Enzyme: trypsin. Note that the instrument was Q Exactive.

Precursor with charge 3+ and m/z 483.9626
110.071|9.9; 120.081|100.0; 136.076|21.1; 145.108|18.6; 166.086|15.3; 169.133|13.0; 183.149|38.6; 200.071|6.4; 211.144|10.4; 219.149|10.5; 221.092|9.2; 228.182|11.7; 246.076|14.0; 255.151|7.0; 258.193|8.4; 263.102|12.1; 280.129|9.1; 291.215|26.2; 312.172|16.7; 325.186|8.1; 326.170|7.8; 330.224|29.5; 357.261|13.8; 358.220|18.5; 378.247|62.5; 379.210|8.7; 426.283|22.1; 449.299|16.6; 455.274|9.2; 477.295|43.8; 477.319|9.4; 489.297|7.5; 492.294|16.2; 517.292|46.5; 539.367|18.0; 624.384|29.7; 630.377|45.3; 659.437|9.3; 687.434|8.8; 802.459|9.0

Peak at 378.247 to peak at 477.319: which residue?
The spacing of 99.072 matches valine (V), whose residue mass is 99.068.

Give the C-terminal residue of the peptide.
It is lysine (K).

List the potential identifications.
[+144.1021]-LVC[+57.0215]LPVFVSK[+144.1021] (prob. 0.99)

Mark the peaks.
| m/z | ion |
|---|---|
| 120.081 | imm(F) |
| 145.108 | cleaved tag |
| 183.149 | internal LP-CO |
| 211.144 | internal LP |
| 258.193 | b1 |
| 291.215 | y1 |
| 357.261 | b2 |
| 378.247 | y2 |
| 477.319 | y3 |
| 489.297 | a3 |
| 517.292 | b3 |
| 624.384 | y4 |
| 630.377 | b4 |